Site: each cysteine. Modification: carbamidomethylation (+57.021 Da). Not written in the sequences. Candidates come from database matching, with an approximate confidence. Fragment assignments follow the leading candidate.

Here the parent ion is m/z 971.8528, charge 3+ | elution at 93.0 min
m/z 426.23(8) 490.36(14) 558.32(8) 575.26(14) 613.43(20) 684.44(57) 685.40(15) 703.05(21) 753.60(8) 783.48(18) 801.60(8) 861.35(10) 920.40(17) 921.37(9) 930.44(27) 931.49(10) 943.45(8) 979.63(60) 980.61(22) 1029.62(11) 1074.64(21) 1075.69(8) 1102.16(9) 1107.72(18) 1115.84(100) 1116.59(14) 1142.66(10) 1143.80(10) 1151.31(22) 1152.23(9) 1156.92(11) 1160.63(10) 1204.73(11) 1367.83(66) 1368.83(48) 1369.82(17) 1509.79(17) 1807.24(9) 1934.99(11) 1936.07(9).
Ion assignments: 613.43 -> y5; 684.44 -> y6; 783.48 -> y7; 979.63 -> y9; 490.36 -> y9^2+; 1107.72 -> y10; 703.05 -> y13^2+; 753.60 -> y14^2+; 920.40 -> y17^2+; 1102.16 -> y20^2+; 1074.64 -> b11; 1509.79 -> b15; 1934.99 -> b19; 1115.84 -> b22^2+; 1151.31 -> b23^2+; 943.45 -> b10-H2O; 426.23 -> a5; 685.40 -> y6 isotope; 980.61 -> y9 isotope; 1075.69 -> b11 isotope; 1936.07 -> b19 isotope
Sequence: AIAPTGSISYLSSCTPSLQPVVAPVEIR 90%
Molecular formula: C129H213N33O41S
Calculated mass: 2912.5317 Da
Mass error: +1.7 ppm
Explained intensity: 61%
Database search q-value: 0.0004
Taxon: Mesomycoplasma hyopneumoniae
Neutral mass: 2912.537 Da
Specificity: one end was not made by the enzyme

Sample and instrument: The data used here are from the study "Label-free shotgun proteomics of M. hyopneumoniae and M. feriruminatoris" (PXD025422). Organisms in this study: Mesomycoplasma hyopneumoniae 232 and Mycoplasma feriruminatoris. Cleaved with trypsin. Note that the data were acquired on LTQ Orbitrap Velos with CID fragmentation. Expect fragment mass errors of up to 0.5 m/z.